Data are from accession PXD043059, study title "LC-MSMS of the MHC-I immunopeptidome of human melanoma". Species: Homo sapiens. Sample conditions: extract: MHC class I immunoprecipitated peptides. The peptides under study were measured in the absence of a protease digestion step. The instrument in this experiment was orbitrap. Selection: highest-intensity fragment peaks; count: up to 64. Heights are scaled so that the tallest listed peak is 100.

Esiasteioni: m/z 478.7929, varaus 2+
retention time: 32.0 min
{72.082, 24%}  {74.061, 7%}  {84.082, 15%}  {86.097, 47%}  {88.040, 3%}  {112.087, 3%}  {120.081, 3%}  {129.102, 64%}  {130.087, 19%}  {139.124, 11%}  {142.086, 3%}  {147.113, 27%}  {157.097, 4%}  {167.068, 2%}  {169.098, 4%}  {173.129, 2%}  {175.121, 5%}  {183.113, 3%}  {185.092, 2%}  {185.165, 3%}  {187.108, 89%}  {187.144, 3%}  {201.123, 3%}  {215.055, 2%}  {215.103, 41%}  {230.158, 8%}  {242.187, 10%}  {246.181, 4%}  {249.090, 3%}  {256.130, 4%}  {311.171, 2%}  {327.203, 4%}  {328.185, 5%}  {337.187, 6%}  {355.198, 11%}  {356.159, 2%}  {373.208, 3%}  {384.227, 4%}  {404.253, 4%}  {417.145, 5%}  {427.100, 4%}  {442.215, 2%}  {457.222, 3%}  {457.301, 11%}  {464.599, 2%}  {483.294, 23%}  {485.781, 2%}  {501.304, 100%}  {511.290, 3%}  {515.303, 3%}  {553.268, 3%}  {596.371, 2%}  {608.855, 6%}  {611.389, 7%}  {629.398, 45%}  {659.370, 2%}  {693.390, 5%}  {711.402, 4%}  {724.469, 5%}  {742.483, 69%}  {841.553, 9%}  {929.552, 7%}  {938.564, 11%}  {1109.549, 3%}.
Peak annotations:
- 72.082: imm. V
- 74.061: imm. T
- 84.082: imm. K-NH3
- 86.097: imm. L/I
- 88.040: a1+
- 129.102: y1-H2O+
- 130.087: y1-NH3+
- 147.113: y1+
- 173.129: TV-CO internal
- 183.113: TV-H2O internal
- 187.108: a2+
- 201.123: TV internal
- 215.103: b2+
- 242.187: IK internal
- 246.181: y2+
- 256.130: PGT internal
- 328.185: b3+
- 355.198: PGTV internal
- 384.227: KPGT internal
- 404.253: y4+
- 483.294: y5-H2O+
- 501.304: y5+
- 611.389: y6-H2O+
- 629.398: y6+
- 693.390: b7-H2O+
- 711.402: b7+
- 724.469: y7-H2O+
- 742.483: y7+
- 841.553: y8+
Sequences that fit:
- DVIKPGTVK	99%
PTMs: none; Chemical formula: C43H77N11O13; Precursor mass error: +1.1 ppm; Matched intensity: 82%; Backbone bonds with an ion: 7 of 8; Protein match: DnaJ homolog subfamily B member 5 (DNAJB5, O75953); Protein positions: 294-302; Taxon: Homo sapiens; Residues the ladder does not order: G6-T7